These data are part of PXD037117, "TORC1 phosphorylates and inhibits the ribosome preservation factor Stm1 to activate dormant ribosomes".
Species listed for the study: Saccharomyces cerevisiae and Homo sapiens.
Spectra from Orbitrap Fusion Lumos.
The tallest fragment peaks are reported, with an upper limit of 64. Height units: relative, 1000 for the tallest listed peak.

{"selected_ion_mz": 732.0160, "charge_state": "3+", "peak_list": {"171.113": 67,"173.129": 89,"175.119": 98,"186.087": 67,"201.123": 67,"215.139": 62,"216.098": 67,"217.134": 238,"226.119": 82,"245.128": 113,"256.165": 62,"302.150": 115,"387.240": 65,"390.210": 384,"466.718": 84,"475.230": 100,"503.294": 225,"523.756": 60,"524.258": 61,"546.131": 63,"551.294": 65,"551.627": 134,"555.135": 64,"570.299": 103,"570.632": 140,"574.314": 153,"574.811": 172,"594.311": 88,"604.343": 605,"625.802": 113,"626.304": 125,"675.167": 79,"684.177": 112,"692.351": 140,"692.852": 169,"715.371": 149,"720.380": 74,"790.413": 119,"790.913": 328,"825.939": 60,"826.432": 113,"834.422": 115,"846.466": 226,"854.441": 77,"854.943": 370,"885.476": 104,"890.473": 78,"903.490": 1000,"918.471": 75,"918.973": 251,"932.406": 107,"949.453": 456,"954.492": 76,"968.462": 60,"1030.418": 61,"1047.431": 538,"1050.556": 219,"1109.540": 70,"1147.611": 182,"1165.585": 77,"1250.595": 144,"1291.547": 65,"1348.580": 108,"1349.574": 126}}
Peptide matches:
#1 SLRFS[+79.9663]FNDPFGLETISQR | fair
#2 S[+79.9663]LRFSFNDPFGLETISQR | speculative
Peaks accounted for, assuming the first:
171.113,int(GL)
173.129,a2
175.119,y1
201.123,b2
215.139,int(TI)
216.098,int(SQ)
217.134,int(PF-28)
245.128,int(PF)
302.150,int(PFG)
390.210,y3
475.230,b8-98^2
503.294,y4
523.756,b9-98^2
524.258,b9-98^2 isotope
574.314,y10^2
574.811,y10^2 isotope
604.343,y5
625.802,b11-98^2
626.304,b11-98^2 isotope
715.371,y6-18
720.380,b6-98
834.422,b7-98
846.466,y7
885.476,y8-18
903.490,y8
932.406,b7
949.453,b8-98
1047.431,b8
1050.556,y9
1147.611,y10
1250.595,b11-98
1291.547,b10
1348.580,b11
1349.574,b11 isotope